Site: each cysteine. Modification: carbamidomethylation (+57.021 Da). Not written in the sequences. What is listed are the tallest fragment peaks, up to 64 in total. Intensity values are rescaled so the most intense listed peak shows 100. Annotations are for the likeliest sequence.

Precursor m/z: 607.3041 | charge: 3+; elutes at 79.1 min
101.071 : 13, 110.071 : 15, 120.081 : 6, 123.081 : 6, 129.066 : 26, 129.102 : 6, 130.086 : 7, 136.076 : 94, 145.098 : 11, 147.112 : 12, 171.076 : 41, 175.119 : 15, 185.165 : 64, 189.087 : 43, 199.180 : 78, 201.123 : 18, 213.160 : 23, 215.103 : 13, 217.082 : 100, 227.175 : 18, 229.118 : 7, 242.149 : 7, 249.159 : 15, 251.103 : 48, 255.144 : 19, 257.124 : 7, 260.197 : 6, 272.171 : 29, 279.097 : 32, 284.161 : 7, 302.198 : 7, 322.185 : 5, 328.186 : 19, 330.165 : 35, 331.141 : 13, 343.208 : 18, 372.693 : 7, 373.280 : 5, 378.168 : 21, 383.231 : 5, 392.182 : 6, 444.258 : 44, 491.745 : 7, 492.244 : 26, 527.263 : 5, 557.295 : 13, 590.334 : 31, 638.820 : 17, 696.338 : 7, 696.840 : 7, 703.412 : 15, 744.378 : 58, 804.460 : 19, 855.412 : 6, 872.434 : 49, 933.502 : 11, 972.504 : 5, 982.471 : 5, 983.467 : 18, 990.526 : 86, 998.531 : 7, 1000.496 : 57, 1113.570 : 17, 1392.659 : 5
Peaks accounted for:
- y1+, 175.12
- y2+, 272.17
- y3+, 343.21
- y4+, 444.26
- y6+, 744.38
- y6++, 372.69
- y7+, 872.43
- y8+, 1000.50
- y9+, 1113.57
- y9++, 557.30
- y10++, 638.82
- y11++, 696.34
- b2+, 217.08
- b3+, 330.17
- y2-NH3+, 255.14
- y7-NH3+, 855.41
- y8-NH3+, 983.47
- y8-H2O++, 491.75
- a2+, 189.09
- internal-LV-CO, 185.17
- internal-DL-CO, 201.12
- internal-LV, 213.16
- internal-VD, 215.10
- internal-DL, 229.12
- internal-IQ, 242.15
- internal-DY-CO, 251.10
- internal-QQ, 257.12
- internal-DY, 279.10
- internal-DLV, 328.19
- internal-VDY, 378.17
- internal-DYI, 392.18
- imm Q, 101.07
- imm H, 110.07
- imm Y, 136.08
- y11++ isotope, 696.84
Shortlist:
  TDLVDYIQQHYTAPR - 99%
Calculated mass: 1818.8901 Da
Precursor mass error: +0.2 ppm
Matched intensity: 66%
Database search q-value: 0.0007
Protein: Mitochondrial processing peptidase (PTTT1_LOCUS9758, A0A8J9S0U3)
Protein's organism: Phaeodactylum tricornutum
Observed mass: 1818.890 Da
Stretches of unproven order: T1-D2, H10-Y11

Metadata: Origin (species): Phaeodactylum tricornutum. The study provides a reference proteome of the model diatom Phaeodactylum tricornutum under nitrogen shortage. Cells were grown for 7 days in triplicate flasks in nitrogen-rich (10N10P) or nitrate-free (00N10P) artificial seawater medium, and proteomes were compared by label-free quantitative proteomics. Experimental condition: strain: Pt1 CCMP2561; material: cells; time: 7 days. Proteins were digested with trypsin. Measured on Q Exactive HF (HCD).